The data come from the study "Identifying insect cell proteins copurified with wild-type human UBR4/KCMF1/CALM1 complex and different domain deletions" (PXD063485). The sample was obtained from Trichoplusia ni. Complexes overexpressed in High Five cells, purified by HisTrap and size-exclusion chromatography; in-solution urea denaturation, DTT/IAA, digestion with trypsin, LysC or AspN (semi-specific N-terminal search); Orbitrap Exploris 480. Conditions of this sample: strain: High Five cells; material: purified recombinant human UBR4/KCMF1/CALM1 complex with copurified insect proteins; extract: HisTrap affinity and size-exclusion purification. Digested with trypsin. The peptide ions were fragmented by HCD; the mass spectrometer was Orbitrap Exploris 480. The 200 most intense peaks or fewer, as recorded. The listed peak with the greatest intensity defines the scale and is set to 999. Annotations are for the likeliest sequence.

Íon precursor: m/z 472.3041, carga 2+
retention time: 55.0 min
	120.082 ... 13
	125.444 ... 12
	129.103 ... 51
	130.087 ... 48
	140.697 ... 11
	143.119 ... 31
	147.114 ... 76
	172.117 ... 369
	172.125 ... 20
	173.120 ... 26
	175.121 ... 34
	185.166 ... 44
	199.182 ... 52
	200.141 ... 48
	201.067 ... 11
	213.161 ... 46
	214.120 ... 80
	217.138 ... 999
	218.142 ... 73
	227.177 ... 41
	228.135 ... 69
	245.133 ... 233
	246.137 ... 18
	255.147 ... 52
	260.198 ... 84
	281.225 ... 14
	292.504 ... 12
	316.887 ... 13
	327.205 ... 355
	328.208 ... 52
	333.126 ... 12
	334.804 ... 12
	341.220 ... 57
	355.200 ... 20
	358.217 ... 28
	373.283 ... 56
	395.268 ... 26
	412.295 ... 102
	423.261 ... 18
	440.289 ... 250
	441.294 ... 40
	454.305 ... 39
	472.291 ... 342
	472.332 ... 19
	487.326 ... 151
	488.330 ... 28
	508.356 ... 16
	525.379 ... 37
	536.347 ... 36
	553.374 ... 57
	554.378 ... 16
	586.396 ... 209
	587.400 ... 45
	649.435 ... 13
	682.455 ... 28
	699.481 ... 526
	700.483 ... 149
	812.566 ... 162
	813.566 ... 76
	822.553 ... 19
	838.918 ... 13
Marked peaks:
129.10	y1-H2O
130.09	y1-NH3
147.11	y1
185.17	int(LV-CO)
199.18	int(LL-CO)
200.14	int(NL-CO)
213.16	int(LV)
214.12	int(VN)
217.14	a2
218.14	a2 isotope
227.18	int(LL)
228.14	int(NL)
245.13	b2
246.14	b2 isotope
260.20	y2
327.21	int(LVN)
328.21	int(LVN) isotope
341.22	int(NLI)
358.22	b3
373.28	y3
440.29	int(LLVN)
441.29	int(LLVN) isotope
487.33	y4
488.33	y4 isotope
586.40	y5
587.40	y5 isotope
682.46	y6-NH3
699.48	y6
700.48	y6 isotope
812.57	y7
813.57	y7 isotope
What it could be:
1) MLLVNLIK 0.99
Modified residues: none | Monoisotopic mass: 942.5936 Da | Precursor mass error: +0.0 ppm | Explained intensity: 75% | Bond coverage: 7 of 7 | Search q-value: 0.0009 | Order taken from the database: none